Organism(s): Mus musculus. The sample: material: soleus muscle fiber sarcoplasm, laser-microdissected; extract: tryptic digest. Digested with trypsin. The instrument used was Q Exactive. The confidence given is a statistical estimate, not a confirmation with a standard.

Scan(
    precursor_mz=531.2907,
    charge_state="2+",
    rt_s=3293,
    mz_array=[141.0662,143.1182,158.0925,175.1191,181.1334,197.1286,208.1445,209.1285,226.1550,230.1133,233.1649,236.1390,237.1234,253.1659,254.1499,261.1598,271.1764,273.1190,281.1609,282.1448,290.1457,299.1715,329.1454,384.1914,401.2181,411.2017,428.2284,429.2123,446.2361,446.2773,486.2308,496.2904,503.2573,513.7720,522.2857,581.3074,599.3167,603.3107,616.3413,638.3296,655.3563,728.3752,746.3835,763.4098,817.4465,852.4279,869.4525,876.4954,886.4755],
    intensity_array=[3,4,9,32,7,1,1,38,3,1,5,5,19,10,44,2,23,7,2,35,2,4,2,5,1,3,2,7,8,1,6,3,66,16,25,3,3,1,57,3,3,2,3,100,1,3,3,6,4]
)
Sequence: [+57.0215]-QIFLGGVDR, 0.90
Modifications: carbamidomethylation on the N-terminus
Calculated monoisotopic mass: 1060.5665 Da
Bond coverage: 7 of 8
From protein: ADP/ATP translocase 1 (Slc25a4, P48962)
Order not fixed by the main ion series: G6-V7
Fragment assignments:
| m/z | ion |
|---|---|
| 175.1191 | y1 |
| 290.1457 | y2 |
| 503.2573 | y5 |
| 763.4098 | y7 |
| 876.4954 | y8 |
| 299.1715 | b2 |
| 446.2361 | b3 |
| 616.3413 | b5 |
| 273.1190 | y2-NH3 |
| 486.2308 | y5-NH3 |
| 746.3835 | y7-NH3 |
| 281.1609 | b2-H2O |
| 282.1448 | b2-NH3 |
| 428.2284 | b3-H2O |
| 429.2123 | b3-NH3 |
| 599.3167 | b5-NH3 |
| 655.3563 | b6-H2O |
| 869.4525 | b8-H2O |
| 158.0925 | a1 |
| 271.1764 | a2 |
| 522.2857 | p-H2O^2+ |
| 233.1649 | int IF-CO |
| 261.1598 | int IF |
| 329.1454 | int GGVD |